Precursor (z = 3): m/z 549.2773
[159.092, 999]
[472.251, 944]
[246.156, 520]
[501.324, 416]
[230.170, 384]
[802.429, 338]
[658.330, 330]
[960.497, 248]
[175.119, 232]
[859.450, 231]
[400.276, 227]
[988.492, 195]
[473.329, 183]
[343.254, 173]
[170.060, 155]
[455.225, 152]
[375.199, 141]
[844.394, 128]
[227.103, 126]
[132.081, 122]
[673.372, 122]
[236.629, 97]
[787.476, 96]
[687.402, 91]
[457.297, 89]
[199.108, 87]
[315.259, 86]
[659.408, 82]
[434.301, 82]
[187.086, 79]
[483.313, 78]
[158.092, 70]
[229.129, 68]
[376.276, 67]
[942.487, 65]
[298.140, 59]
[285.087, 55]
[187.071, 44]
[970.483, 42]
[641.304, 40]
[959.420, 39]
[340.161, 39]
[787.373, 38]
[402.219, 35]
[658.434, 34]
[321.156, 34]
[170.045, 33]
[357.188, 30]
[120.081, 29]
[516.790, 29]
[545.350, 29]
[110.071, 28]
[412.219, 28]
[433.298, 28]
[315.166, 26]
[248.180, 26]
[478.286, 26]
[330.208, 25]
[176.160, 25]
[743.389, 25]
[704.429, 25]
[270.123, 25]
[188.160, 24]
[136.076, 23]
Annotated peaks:
158.09  y1-NH3
159.09  immonium W
175.12  y1
187.07  internal GE
199.11  internal PE-CO
227.10  internal PE
229.13  y2-NH3
230.17  tag ion
236.63  y4++
246.16  y2
298.14  internal PEA
315.26  a1
321.16  y5-NH3++
343.25  b1
357.19  y3-H2O
375.20  y3
400.28  b2
455.23  y4-NH3
472.25  y4
473.33  a3
483.31  b3-H2O
501.32  b3
641.30  y5-NH3
658.33  y5
659.41  a4
687.40  b4
787.37  y6
802.43  b5
844.39  y7
859.45  b6
959.42  y8
960.50  a7
970.48  b7-H2O
988.49  b7
Peptide call: (tmt)-LGTWDGEWPEAR - firm
Formula: C72[13C]4H109N18[15N]O22
Calculated monoisotopic mass: 1644.8099 Da
Precursor mass error: +0.1 ppm
Measured neutral mass: 1644.810 Da
Order taken from the database: none

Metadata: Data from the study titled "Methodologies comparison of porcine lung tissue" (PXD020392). Sample source (organism): Sus scrofa domesticus. Lung proteins extracted by boiling in SDS/NP-40 lysis buffer, BCA and in-gel quantitation, TMT 11-plex labelling, peptide fractionation, Orbitrap LC-MS with MS2, SPS-MS3 or RTS-MS3 acquisition. Experimental condition: material: lung tissue; tmt mix: control and hydrogen sulfide inhalation lung samples; fraction: fraction 4. The proteins were cleaved with trypsin. The instrument in this experiment was Orbitrap Fusion Lumos; ions were fragmented by HCD.